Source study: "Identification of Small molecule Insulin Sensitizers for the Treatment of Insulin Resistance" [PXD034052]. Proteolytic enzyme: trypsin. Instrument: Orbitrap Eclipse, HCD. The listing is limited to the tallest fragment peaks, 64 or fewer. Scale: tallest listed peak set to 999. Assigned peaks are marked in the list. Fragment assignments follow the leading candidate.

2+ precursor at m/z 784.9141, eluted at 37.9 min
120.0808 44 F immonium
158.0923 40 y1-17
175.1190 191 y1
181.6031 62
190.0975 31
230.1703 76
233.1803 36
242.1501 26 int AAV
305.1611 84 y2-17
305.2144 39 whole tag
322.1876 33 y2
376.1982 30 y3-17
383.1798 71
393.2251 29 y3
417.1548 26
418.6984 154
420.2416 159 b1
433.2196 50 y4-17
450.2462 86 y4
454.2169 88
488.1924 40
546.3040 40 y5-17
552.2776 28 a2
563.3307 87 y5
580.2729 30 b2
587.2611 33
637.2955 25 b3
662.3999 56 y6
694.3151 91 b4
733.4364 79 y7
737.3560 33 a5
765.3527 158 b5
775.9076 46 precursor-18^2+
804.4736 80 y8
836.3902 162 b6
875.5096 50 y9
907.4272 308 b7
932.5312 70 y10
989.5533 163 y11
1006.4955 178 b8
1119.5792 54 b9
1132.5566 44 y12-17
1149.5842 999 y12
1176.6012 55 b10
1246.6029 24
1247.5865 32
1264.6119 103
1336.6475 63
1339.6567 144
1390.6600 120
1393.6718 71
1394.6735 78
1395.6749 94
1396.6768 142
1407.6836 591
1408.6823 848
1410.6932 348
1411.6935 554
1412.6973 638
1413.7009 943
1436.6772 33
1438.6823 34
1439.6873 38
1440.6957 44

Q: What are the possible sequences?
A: (tmtpro)-DC(cam)GGAAAVLGAFR (secure)

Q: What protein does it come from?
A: Probable aminopeptidase NPEPL1 (Npepl1, Q6NSR8), residues 283 to 295.

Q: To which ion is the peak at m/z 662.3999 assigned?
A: For m/z 662.3999, the assignment is y6: the last 6 residues (VLGAFR), charge 1+.

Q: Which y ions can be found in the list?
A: y1, y2, y3, y4, y5, y6, y7, y8, y9, y10, y11 and y12.

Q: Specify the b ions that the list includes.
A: b1, b2, b3, b4, b5, b6, b7, b8, b9 and b10.